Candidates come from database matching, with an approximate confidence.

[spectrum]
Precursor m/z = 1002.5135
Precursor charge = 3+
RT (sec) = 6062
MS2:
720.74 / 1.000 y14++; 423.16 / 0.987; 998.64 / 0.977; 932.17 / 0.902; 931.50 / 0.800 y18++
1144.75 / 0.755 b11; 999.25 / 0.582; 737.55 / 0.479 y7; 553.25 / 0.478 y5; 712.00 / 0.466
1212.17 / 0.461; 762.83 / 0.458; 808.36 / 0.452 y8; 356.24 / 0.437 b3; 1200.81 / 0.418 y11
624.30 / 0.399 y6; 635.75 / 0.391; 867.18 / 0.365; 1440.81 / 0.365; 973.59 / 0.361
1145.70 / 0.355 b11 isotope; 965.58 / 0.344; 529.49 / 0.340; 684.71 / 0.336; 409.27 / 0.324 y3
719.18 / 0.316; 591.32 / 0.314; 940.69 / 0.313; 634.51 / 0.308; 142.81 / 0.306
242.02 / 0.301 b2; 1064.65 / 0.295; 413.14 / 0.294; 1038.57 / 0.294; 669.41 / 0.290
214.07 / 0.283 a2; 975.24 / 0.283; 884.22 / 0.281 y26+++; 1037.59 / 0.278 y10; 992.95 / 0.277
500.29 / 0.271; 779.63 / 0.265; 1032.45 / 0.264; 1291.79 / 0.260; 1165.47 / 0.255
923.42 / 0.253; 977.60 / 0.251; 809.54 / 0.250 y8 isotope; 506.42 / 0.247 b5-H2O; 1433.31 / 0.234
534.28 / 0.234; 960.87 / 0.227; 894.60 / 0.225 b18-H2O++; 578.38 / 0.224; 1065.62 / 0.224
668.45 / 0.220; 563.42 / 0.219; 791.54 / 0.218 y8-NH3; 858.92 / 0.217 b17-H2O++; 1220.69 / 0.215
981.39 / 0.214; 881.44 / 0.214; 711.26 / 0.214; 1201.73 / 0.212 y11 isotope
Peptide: (carb)-VVNPADLAHALPPLDPAAYDNALAGSPHR
Match confidence: 0.80
Also possible: none of these (prob. 0.20)
Measured neutral mass: 3004.519 Da

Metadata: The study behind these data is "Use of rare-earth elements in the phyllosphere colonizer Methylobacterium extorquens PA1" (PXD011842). Organism(s): Methylorubrum extorquens PA1. Conditions of this sample: strain: PA1; material: bacterial cells. Digestion of the proteins employed trypsin. Instrument: Orbitrap Fusion (fragmentation by HCD). Fragment masses are of low resolution, good to about 0.5 m/z.